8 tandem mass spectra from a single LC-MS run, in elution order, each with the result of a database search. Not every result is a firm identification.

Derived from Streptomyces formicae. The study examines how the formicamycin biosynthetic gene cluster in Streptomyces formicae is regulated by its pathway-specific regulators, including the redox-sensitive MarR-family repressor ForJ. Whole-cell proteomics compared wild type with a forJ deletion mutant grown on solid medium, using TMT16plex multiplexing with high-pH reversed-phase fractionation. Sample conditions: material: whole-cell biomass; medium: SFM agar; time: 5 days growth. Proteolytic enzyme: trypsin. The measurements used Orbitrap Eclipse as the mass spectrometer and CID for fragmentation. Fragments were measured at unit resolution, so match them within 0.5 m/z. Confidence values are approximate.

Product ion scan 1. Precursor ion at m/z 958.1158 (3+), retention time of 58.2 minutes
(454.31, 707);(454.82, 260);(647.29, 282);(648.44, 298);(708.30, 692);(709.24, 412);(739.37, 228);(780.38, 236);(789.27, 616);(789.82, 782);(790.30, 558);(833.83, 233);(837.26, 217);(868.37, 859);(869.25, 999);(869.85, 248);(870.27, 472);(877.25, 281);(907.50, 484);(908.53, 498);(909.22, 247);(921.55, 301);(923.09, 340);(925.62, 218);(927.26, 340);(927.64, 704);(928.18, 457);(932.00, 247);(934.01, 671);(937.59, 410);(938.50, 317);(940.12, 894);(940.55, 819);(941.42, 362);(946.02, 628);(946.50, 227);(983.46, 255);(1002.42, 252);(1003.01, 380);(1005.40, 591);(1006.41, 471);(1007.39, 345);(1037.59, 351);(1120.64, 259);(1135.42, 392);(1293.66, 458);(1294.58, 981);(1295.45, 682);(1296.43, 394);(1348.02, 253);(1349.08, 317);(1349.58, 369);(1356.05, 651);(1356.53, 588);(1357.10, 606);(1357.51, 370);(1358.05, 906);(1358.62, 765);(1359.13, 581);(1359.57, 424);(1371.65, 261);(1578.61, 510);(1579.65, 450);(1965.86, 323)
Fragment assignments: 454.31 -> b5++ | 647.29 -> b9++ | 708.30 -> y7 | 709.24 -> y7 iso1 | 739.37 -> b11++ | 789.82 -> y14++ | 868.37 -> y8 | 869.25 -> b13++ | 907.50 -> b5 | 1002.42 -> b15++ | 1005.40 -> y9 | 1006.41 -> y9 iso1 | 1293.66 -> b9 | 1294.58 -> y11 | 1295.45 -> y11 iso1 | 1349.08 -> b22++
First choice: [TMTpro]-SRPFDLVSSPSVC[Carbamidomethyl]EHC[Carbamidomethyl]SGGC[Carbamidomethyl]ATR at M+2
Confidence: good
Calculated mass: 2869.3230 Da
Backbone bonds with an ion: 9 of 22
Source protein: NADH-quinone oxidoreductase (KY5_4713, A0A291QDF5)
Taxon: Streptomyces formicae

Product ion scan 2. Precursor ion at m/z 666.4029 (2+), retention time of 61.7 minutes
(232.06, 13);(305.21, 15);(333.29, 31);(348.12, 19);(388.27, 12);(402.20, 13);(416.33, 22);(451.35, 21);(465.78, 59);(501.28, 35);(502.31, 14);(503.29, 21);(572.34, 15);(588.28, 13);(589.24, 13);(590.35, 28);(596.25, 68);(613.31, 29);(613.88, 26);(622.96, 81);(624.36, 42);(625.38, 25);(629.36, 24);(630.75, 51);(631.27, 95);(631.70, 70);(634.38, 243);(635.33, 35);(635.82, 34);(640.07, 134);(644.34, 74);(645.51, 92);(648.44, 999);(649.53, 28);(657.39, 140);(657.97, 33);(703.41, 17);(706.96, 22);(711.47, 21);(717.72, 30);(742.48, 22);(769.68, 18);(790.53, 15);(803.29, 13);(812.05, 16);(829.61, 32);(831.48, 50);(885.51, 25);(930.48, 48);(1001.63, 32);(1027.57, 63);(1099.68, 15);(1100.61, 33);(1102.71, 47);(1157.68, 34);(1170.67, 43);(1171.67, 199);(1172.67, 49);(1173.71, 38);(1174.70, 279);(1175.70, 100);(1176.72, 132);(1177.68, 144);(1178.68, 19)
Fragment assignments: 232.06 -> y2 | 501.28 -> y5 | 502.31 -> y5 iso1 | 503.29 -> b2 | 590.35 -> b3 | 629.36 -> y6 | 657.39 -> precursor-H2O++ | 742.48 -> y7 | 829.61 -> y8 | 831.48 -> b5 | 1001.63 -> b7 | 1100.61 -> b8 | 1157.68 -> b9
First choice: [TMTpro]-PTSLQVAVGR
Confidence: good
Calculated mass: 1330.7893 Da
Error: +1.4 ppm
Backbone bonds with an ion: 7 of 9
Source protein: Secreted trypsin-like serine protease (KY5_4673c, A0A291QDB6)
Taxon: Streptomyces formicae

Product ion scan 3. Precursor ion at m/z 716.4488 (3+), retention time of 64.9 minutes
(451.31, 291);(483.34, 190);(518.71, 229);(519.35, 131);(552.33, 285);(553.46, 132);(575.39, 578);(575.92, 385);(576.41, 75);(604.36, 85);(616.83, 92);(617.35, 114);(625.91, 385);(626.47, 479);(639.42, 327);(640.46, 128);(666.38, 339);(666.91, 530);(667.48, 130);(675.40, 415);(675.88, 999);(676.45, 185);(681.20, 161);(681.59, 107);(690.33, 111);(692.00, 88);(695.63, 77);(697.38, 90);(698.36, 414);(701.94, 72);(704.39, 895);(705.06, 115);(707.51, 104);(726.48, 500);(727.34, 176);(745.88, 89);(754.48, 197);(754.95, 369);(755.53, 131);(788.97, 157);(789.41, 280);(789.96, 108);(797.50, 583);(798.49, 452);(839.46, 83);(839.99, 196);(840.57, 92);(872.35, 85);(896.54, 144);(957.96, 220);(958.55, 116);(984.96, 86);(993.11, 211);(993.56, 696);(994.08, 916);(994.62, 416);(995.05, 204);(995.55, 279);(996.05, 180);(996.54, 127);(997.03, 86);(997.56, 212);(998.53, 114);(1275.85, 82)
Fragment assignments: 451.31 -> y1 | 483.34 -> b3++ | 552.33 -> y2 | 553.46 -> y2 iso1 | 575.39 -> b5++ | 625.91 -> b6++ | 639.42 -> y3 | 640.46 -> y3 iso1 | 675.88 -> b7++ | 701.94 -> b8-H2O++ | 726.48 -> y4 | 727.34 -> y4 iso1 | 754.95 -> b9++ | 788.97 -> b10-H2O++ | 797.50 -> y5 | 839.46 -> b11-H2O++ | 872.35 -> y11++ | 896.54 -> y6 | 997.56 -> y7 | 998.53 -> y7 iso1
First choice: [TMTpro]-VK[TMTpro]EAITVASSTK[TMTpro] at M+1
Confidence: firm
Calculated mass: 2145.3191 Da
Backbone bonds with an ion: 9 of 11
Source protein: Alkaline serine exoprotease A (KY5_6331, A0A291QHZ8)
Taxon: Streptomyces formicae

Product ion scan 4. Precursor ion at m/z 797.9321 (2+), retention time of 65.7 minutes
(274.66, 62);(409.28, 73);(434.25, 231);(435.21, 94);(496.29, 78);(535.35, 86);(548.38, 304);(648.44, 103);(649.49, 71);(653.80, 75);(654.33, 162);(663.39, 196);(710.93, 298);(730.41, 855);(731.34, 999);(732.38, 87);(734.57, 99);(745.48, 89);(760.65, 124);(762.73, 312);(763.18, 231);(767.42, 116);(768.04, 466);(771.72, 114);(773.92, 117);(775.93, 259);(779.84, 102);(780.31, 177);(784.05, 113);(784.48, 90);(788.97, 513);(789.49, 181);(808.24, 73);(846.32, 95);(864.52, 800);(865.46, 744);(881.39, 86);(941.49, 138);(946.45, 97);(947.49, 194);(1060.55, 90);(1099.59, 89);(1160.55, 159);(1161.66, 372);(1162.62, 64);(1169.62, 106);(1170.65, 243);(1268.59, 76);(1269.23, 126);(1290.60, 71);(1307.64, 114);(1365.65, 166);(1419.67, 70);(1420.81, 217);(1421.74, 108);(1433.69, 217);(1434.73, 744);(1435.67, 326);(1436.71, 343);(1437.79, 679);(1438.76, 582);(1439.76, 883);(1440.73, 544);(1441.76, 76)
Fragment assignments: 434.25 -> b1 | 435.21 -> b1 iso1 | 496.29 -> y4 | 535.35 -> b2 | 648.44 -> b3 | 653.80 -> b9++ | 730.41 -> y6 | 731.34 -> b4-H2O | 732.38 -> b4-H2O iso1 | 846.32 -> b5-H2O | 864.52 -> b5 | 946.45 -> y8 | 1160.55 -> y10 | 1169.62 -> b8 | 1419.67 -> b10
First choice: [TMTpro]-ETLTDYAAHLR at M+1
Confidence: firm
Calculated mass: 1592.8483 Da
Backbone bonds with an ion: 8 of 10
Source protein: Phosphomannomutase (KY5_3193c, A0A291Q924)
Taxon: Streptomyces formicae

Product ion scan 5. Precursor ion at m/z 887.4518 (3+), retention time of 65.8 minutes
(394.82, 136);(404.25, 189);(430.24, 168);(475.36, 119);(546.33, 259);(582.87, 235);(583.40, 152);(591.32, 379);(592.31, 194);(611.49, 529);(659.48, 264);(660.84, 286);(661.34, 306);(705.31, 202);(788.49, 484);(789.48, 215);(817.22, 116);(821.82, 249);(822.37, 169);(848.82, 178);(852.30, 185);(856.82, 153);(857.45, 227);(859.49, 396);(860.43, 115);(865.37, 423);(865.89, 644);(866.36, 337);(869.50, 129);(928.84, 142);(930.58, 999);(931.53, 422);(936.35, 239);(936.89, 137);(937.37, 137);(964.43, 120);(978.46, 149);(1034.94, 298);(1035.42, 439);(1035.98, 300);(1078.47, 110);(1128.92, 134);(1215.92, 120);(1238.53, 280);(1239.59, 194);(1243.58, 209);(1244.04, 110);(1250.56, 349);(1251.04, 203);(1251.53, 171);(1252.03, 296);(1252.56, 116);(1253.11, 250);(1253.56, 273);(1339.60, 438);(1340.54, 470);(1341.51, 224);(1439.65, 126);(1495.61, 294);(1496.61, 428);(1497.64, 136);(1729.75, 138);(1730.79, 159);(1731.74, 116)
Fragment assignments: 404.25 -> b1 | 430.24 -> b6++ | 475.36 -> b2 | 546.33 -> b3 | 582.87 -> b9++ | 591.32 -> y5 | 592.31 -> y5 iso1 | 611.49 -> b10++ | 659.48 -> b4 | 661.34 -> b11++ | 705.31 -> y6 | 788.49 -> b5 | 789.48 -> b5 iso1 | 817.22 -> y14++ | 848.82 -> b14++ | 856.82 -> y15-H2O++ | 859.49 -> b6 | 860.43 -> b6 iso1 | 865.89 -> y15++ | 928.84 -> b15++ | 930.58 -> b7 | 931.53 -> b7 iso1 | 936.89 -> y17++ | 964.43 -> y8 | 978.46 -> b16++ | 1035.42 -> b17++ | 1128.92 -> y21++ | 1243.58 -> b21++ | 1340.54 -> y11 | 1341.51 -> y11 iso1 | 1439.65 -> y12 | 1496.61 -> y13 | 1497.64 -> y13 iso1 | 1730.79 -> y15 | 1731.74 -> y15 iso1
First choice: [TMTpro]-VAALEAAPHGVTC[Carbamidomethyl]N[Deamidated]C[Carbamidomethyl]VNPGYVR
Confidence: tentative
Lower-ranked matches: [TMTpro]-VAALEAAPHGVTC[Carbamidomethyl]NC[Carbamidomethyl]VNPGYVR at M+1 (speculative)
Source protein: D-beta-hydroxybutyrate dehydrogenase (KY5_6970, A0A291QK91)
Taxon: Streptomyces formicae

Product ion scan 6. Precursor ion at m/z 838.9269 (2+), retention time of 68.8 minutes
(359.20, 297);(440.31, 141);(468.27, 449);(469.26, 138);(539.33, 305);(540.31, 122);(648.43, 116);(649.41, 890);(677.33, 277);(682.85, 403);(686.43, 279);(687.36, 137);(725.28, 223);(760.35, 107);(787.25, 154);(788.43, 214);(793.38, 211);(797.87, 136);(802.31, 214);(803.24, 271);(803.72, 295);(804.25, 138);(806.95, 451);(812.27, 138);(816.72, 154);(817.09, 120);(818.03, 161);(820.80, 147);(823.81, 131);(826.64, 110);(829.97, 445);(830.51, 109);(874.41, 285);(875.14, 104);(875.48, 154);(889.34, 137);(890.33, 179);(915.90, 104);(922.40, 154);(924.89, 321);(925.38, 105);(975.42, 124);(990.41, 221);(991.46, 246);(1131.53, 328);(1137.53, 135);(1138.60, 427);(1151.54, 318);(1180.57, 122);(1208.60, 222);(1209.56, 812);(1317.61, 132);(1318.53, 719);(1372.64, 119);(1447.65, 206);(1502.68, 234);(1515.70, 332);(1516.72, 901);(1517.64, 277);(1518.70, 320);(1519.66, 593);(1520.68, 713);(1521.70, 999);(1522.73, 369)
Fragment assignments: 359.20 -> y3 | 440.31 -> a1 | 468.27 -> b1 | 469.26 -> b1 iso1 | 539.33 -> b2 | 540.31 -> b2 iso1 | 686.43 -> b3 | 802.31 -> y7 | 874.41 -> b5 | 889.34 -> y8 | 990.41 -> y9 | 1131.53 -> b7 | 1137.53 -> y10 | 1208.60 -> y11 | 1317.61 -> b9
First choice: [TMTpro]-YAFTSPC[Carbamidomethyl]ADALR at M+1
Confidence: firm
Calculated mass: 1674.8360 Da
Backbone bonds with an ion: 7 of 11
Source protein: Serine phosphatase RsbU, regulator of sigma subunit (KY5_5192, A0A291QEI0)
Taxon: Streptomyces formicae

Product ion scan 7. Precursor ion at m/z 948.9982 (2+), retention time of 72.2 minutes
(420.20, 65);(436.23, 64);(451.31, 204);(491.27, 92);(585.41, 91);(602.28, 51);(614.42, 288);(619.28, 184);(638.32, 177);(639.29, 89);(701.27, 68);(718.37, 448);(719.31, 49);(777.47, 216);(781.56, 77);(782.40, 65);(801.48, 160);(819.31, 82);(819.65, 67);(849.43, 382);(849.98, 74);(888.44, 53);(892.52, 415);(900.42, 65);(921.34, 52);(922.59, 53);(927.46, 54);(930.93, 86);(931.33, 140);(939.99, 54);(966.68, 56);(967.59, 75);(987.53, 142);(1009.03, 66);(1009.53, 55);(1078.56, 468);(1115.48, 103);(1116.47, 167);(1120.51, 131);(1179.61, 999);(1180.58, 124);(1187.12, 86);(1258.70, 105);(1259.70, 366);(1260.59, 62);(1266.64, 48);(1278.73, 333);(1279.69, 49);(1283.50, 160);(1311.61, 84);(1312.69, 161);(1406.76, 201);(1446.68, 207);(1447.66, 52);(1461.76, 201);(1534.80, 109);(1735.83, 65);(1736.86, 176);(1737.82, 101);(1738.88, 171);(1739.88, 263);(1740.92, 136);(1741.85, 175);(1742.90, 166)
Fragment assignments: 436.23 -> b1 | 585.41 -> y5 | 638.32 -> b3 | 639.29 -> b3 iso1 | 781.56 -> y7 | 801.48 -> b4 | 966.68 -> y9 | 1078.56 -> y10-NH3 | 1115.48 -> b7 | 1258.70 -> y11 | 1311.61 -> b9
First choice: [TMTpro]-MSDYENAPVPTIVR at M+1
Confidence: tentative

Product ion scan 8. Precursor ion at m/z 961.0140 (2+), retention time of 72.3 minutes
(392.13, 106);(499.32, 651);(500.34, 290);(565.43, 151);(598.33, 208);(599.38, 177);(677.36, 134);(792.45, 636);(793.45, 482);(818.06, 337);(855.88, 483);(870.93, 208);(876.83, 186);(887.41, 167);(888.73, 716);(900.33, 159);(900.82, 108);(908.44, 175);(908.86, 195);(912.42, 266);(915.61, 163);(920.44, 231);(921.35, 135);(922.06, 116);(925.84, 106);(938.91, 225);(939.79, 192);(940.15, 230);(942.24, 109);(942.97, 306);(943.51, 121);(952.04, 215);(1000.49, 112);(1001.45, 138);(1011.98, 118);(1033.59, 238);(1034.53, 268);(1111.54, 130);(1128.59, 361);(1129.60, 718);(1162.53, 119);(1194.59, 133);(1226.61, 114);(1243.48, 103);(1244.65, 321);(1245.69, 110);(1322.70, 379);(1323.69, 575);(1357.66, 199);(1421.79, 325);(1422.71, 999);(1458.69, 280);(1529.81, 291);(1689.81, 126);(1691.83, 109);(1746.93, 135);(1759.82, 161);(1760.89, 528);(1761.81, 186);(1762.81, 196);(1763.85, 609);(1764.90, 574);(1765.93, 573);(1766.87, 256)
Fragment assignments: 392.13 -> b1 | 499.32 -> y5 | 500.34 -> y5 iso1 | 565.43 -> y10++ | 598.33 -> y6 | 677.36 -> b4 | 792.45 -> b5 | 887.41 -> y8 | 952.04 -> precursor-H2O++ | 1000.49 -> y9 | 1034.53 -> b7 | 1111.54 -> y10-H2O | 1129.60 -> y10 | 1194.59 -> b8 | 1226.61 -> y11-H2O | 1244.65 -> y11 | 1245.69 -> y11 iso1 | 1323.69 -> b9 | 1357.66 -> y12 | 1422.71 -> b10 | 1458.69 -> y13 | 1529.81 -> y14 | 1689.81 -> b13 | 1746.93 -> b14
First choice: [TMTpro]-SATIDQ[Deamidated]IC[Carbamidomethyl]EVPGIGR
Confidence: good
Calculated mass: 1919.9947 Da
Error: +9.7 ppm
Backbone bonds with an ion: 12 of 14
Source protein: UvrABC system protein C (uvrC, A0A291Q632)
Taxon: Streptomyces formicae